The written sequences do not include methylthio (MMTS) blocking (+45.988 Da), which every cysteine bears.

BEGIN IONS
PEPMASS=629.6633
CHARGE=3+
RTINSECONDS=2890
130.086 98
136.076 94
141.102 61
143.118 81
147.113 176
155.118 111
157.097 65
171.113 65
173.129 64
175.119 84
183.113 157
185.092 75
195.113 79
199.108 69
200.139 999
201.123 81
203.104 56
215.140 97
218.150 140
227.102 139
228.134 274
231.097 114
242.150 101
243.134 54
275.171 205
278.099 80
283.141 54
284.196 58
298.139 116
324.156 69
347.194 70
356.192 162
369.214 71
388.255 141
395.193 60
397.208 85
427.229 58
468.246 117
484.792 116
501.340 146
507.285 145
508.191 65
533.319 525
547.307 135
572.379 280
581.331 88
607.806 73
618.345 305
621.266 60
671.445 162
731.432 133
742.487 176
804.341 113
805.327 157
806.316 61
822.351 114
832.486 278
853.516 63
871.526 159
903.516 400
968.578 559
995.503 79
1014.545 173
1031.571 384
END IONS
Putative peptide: CKTELNSPPEAVALLGAK
How sure: 0.99
Calculated monoisotopic mass: 1885.9642 Da; Mass error: +2.1 ppm; Explained intensity: 55%; Backbone bonds with an ion: 13 of 17; Measured neutral mass: 1885.968 Da
Ion assignments: y2-H2O (200.139); y10 (968.578); y11(2+) (533.319); y6 (572.379); y3 (275.171); y8 (742.487); y1 (147.113); y7 (671.445); y9 (871.526); b7-NH3 (805.327); y5 (501.340); y4 (388.255); y2 (218.150); int(PEAVA) (468.246); int(PEA) (298.139); y10(2+) (484.792); b7 (822.351); b7-H2O (804.341); int(AVA) (242.150); y1-NH3 (130.086); int(PEAVAL) (581.331); int(PEAV) (397.208); y2-NH3 (201.123); b2 (278.099); int(PPE) (324.156); b4 (508.191); y9-H2O (853.516); int(PPEA) (395.193); int(VAL) (284.196)

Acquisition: The sample was obtained from Diaphorina citri. Cleaved with trypsin. Recorded on Q Exactive.